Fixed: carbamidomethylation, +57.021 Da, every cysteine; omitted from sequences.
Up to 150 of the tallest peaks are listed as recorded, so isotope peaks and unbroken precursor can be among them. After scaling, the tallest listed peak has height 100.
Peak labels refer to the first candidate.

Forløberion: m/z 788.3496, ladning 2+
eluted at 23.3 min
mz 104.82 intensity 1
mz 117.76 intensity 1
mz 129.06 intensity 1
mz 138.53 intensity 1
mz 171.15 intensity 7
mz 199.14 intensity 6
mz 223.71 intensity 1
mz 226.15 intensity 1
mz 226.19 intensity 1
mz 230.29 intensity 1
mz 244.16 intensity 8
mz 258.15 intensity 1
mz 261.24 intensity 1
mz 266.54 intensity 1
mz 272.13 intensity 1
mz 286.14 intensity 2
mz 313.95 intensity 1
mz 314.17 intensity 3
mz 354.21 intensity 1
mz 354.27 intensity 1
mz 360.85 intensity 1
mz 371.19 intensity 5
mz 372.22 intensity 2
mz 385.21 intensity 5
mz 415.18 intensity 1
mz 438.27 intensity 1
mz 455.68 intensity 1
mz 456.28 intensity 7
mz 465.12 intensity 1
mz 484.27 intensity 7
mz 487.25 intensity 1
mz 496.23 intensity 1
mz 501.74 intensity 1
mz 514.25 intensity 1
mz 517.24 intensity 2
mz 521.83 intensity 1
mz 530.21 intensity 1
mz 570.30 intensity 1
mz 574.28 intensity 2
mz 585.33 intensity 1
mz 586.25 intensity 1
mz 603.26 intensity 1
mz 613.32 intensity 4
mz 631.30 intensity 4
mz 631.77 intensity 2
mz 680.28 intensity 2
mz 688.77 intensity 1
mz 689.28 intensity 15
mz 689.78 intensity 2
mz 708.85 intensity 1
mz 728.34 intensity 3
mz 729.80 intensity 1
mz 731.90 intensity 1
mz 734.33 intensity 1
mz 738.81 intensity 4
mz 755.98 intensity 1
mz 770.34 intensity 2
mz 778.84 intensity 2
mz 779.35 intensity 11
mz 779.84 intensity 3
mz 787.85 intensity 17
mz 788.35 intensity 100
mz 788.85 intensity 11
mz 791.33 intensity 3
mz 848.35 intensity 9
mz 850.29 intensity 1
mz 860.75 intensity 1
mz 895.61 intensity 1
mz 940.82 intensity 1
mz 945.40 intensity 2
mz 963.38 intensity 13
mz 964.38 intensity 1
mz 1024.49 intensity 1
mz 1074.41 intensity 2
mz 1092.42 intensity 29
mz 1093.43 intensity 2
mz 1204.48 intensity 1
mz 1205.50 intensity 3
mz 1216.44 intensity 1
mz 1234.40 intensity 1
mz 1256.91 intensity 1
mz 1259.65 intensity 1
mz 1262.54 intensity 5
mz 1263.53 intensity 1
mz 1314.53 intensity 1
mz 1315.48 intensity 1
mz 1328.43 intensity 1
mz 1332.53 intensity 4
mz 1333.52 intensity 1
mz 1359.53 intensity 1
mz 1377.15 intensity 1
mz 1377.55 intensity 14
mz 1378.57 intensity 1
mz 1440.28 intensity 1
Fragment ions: y2 +PK 244.16 | y3 +Q 372.22 | y4 +D 487.25 | y5 +S 574.28 | y6 +G 631.30 | y7 +C 791.33 | y8 +G 848.35 | y9 +D 963.38 | y10 +E 1092.42 | y11 +I 1205.50 | y11²⁺ 603.26 | y12 +G 1262.54 | y12²⁺ 631.77 | y13 +D 1377.55 | y13²⁺ 689.28 | y14²⁺ +V 738.81 | b2 +VV 199.14 | b3 +D 314.17 | b4 +G 371.19 | b5 +I 484.27 | b6 +E 613.32 | b7 +D 728.34 | b9 +GC 945.40 | b12 +GSD 1204.48 | b13 +Q 1332.53 | y2-H2O 226.15 | y3-H2O 354.21 | y10-H2O 1074.41 | y13-H2O 1359.53 | y13-H2O²⁺ 680.28 | b13-H2O 1314.53 | a2 171.15 | a5 456.28 | a6 585.33 | precursor-H2O²⁺ 779.35 | precursor²⁺ 788.35 | int VDG 272.13 | int DGI 286.14 | int VDGI 385.21 | int DGIE 415.18 | y13²⁺ iso1 689.78 | precursor-H2O²⁺ iso1 779.84 | precursor²⁺ iso1 788.85 | y9 iso1 964.38 | y10 iso1 1093.43
Sequence: VVDGIEDGCGSDQPK
Chance of being right: 0.99
Calculated mass: 1574.6883 Da
Error: -2.3 ppm
Matched intensity: 85%
Cleavages seen: 13 of 14

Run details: Sample details: run type: standard. These are HCD spectra. The peptides are synthetic standards.